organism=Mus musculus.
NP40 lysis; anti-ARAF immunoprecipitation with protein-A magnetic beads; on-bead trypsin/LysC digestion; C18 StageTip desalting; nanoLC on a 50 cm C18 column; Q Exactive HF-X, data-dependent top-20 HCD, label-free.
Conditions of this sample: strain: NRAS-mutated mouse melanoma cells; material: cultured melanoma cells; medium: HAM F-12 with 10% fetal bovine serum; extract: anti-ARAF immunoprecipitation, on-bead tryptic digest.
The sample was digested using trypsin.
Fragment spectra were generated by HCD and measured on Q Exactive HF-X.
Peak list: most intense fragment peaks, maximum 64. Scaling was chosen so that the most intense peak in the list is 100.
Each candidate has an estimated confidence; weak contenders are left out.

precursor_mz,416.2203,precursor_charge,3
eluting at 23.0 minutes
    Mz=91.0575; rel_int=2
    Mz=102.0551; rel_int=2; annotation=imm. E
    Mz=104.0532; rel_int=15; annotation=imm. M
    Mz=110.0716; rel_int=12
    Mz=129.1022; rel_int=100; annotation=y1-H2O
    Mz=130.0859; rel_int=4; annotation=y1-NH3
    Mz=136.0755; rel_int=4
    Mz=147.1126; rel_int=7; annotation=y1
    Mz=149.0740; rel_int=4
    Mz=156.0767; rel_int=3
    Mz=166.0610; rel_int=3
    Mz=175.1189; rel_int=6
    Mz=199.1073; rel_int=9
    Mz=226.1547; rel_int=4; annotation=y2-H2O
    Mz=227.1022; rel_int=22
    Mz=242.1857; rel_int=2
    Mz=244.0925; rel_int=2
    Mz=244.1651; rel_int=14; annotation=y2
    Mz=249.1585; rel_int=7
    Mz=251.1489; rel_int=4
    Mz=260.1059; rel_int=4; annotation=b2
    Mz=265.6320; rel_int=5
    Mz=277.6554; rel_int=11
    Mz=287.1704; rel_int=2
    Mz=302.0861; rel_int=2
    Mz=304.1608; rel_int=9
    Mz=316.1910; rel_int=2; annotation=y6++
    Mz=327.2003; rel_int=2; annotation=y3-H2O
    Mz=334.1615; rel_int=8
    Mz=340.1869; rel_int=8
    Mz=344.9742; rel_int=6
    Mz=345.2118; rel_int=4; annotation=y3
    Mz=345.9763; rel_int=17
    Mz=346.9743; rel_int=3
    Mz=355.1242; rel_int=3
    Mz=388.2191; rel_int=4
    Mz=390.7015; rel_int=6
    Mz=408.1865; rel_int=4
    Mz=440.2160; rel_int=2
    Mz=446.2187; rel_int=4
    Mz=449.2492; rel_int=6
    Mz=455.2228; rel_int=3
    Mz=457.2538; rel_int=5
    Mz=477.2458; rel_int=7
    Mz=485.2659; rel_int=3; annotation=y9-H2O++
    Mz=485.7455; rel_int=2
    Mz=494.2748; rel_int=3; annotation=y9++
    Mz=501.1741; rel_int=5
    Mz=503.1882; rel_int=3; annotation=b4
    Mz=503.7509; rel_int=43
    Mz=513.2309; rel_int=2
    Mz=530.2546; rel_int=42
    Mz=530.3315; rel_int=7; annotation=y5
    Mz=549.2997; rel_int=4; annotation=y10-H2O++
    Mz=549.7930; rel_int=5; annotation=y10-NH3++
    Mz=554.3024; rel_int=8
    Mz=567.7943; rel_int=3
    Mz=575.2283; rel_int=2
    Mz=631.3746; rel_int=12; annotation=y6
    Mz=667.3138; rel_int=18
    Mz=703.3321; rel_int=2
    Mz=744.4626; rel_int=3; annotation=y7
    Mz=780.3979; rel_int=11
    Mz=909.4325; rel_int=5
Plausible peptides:
#1 MQENITGKTPK (prob. 99%)
Modified residues: none
Chemical formula: C52H91N15O18S
Precursor error: +0.3 ppm
Intensity explained: 37%
Cleavages seen: 7 of 10
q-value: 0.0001
Source protein: Ribosomal L1 domain-containing protein 1 (Rsl1d1, Q8BVY0)
Protein's organism: Mus musculus
Precursor neutral mass: 1245.639 Da